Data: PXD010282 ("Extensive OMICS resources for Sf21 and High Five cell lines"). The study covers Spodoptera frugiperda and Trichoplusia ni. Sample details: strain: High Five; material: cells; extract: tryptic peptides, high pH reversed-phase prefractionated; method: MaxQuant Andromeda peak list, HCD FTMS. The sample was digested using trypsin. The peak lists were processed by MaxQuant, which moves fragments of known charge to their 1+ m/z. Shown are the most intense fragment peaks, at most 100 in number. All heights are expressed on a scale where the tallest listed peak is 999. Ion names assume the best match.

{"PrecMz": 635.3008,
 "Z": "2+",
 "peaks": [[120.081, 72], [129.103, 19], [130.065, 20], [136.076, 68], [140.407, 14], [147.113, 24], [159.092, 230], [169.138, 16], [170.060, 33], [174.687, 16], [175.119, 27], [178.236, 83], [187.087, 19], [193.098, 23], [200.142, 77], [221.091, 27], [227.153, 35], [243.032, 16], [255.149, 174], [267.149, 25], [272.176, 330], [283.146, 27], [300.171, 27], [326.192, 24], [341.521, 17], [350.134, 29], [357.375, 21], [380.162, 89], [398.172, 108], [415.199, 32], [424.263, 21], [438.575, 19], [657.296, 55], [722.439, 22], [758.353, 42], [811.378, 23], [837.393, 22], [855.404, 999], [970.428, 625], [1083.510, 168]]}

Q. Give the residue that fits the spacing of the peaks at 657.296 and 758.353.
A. The residue mass of threonine (T) is 101.048, which matches the gap of 101.057.

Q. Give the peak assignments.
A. 175.119 y1 +R; 657.296 y5; 758.353 y6 +T; 855.404 y7 +P; 970.428 y8 +D; 1083.510 y9 +L; 300.171 b2 +WL; 415.199 b3 +D; 837.393 y7-H2O; 272.176 a2; 136.076 imm. Y; 159.092 imm. W

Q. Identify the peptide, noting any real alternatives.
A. {"WLDPTSTYMR": "high, 99%"}

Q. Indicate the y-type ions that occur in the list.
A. y1, y5, y6, y7, y8 and y9.

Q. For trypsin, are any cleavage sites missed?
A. Count: 0.

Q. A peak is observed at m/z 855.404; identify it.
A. At m/z 855.404: y7, corresponding to the last 7 residues (PTSTYMR), charge 1+.

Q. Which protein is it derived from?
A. Phosphatidylserine synthase (LOC118273108, A0A9R0EMZ2, Spodoptera frugiperda), residues 279 to 288 (not unique: other genes encoding it, 1).